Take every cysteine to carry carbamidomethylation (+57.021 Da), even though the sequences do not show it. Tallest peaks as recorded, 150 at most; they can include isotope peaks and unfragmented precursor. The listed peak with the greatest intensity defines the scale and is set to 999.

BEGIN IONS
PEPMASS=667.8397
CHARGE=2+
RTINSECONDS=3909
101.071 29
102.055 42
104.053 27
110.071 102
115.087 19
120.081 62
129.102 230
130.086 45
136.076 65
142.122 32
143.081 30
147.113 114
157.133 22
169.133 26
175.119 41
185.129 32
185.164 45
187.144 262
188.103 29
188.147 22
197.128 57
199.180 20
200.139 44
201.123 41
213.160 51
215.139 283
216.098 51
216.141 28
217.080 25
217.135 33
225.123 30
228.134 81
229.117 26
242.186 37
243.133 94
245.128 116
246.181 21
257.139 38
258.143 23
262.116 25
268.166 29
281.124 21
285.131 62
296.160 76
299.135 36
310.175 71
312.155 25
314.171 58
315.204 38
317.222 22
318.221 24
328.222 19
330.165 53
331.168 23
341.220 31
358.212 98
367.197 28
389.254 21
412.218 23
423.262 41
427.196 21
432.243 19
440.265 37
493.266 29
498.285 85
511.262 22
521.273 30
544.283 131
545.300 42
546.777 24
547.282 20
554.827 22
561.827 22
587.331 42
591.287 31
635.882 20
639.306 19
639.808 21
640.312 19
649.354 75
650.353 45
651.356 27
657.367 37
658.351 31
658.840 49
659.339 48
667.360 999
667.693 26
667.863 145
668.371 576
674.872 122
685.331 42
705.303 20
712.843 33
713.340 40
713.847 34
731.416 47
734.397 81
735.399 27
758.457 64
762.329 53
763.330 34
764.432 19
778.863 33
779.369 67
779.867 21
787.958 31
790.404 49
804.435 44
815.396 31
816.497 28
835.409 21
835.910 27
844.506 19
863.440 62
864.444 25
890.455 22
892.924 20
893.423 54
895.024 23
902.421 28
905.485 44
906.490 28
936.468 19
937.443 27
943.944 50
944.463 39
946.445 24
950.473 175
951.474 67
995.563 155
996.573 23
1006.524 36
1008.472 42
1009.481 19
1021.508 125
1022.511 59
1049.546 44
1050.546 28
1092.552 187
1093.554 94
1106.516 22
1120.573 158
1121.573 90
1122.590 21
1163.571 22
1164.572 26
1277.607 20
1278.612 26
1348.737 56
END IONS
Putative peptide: ELAASEFFGHVK
Certainty: 99%
Close rivals: none
Share of listed intensity explained: 27%
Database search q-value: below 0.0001
Neutral mass: 1333.665 Da
Order not shown by the fragments: E1-L2, G9-H10
Peak assignments:
102.055	a1
110.071	immonium H
120.081	immonium F
129.102	y1-H2O
130.086	y1-NH3
147.113	y1
215.139	a2
216.141	a2 isotope
225.123	b2-H2O
243.133	b2
246.181	y2
296.160	b3-H2O
314.171	b3
367.197	b4-H2O
440.265	y4
511.262	y9++
546.777	y10++
547.282	y10++ isotope
587.331	y5
658.840	parent-H2O++
659.339	parent-H2O++ isotope
734.397	y6
735.399	y6 isotope
863.440	y7
864.444	y7 isotope
950.473	y8
951.474	y8 isotope
1021.508	y9
1022.511	y9 isotope
1092.552	y10
1093.554	y10 isotope
Likely interfering peptide: TIGGTTFLPGTNR/2 at m/z 667.86, with y1 175.119, y5 544.283, y6 657.367, y7 804.435, y8 905.485, y9 1006.524, y11 1120.573

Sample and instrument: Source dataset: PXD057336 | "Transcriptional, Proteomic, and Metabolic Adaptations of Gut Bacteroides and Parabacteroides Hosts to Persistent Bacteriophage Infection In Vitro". Digested with trypsin. The spectra come from Orbitrap Exploris 480, and fragmentation was by HCD.